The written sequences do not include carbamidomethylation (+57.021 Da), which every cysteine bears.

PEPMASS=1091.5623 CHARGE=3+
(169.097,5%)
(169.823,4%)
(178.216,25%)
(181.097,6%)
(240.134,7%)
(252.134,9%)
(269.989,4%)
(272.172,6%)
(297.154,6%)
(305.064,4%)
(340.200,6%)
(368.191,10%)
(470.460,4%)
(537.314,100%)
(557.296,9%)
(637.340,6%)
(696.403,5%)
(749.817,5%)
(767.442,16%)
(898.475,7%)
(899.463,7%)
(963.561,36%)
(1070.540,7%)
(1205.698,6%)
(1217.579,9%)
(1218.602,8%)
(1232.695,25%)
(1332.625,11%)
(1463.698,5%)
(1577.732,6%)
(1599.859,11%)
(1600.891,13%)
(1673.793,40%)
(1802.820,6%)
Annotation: {"169.097": "internal PA", "240.134": "internal PAA", "272.172": "y2", "297.154": "internal PAAG", "368.191": "internal PAAGA", "537.314": "y5", "696.403": "b8", "767.442": "b9", "898.475": "y8", "963.561": "b11", "1070.540": "y10", "1217.579": "y11", "1232.695": "b14", "1332.625": "y12", "1599.859": "b19", "1673.793": "y15"}
Proposed peptide: KPAAGLSAAPVPTAPAAGAPLMDFGN[Deamidated]DFVPPAPR (0.85); something else (0.15)
Chemical formula: C149H230N38O43S | Theoretical neutral mass: 3271.6700 Da | Intensity explained: 69% | Bonds covered: 11 of 33 | Protein's organism: Homo sapiens | Precursor neutral mass: 3271.665 Da | Residues the ladder does not order: K1-A8, P10-V11, P12-A14, P15-A19, P20-M22, G25-N26, D27-V29, P30-A32, P33-R34

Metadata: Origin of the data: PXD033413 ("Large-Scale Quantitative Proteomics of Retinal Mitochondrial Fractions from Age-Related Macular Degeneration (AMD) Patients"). The biological material was derived from Homo sapiens. Sample conditions: material: retinal pigment epithelium, organelle-enriched fraction; clinical group: no AMD (Minnesota Grading System stage 1). Cleaved with trypsin. MS instrument: Orbitrap Fusion Lumos.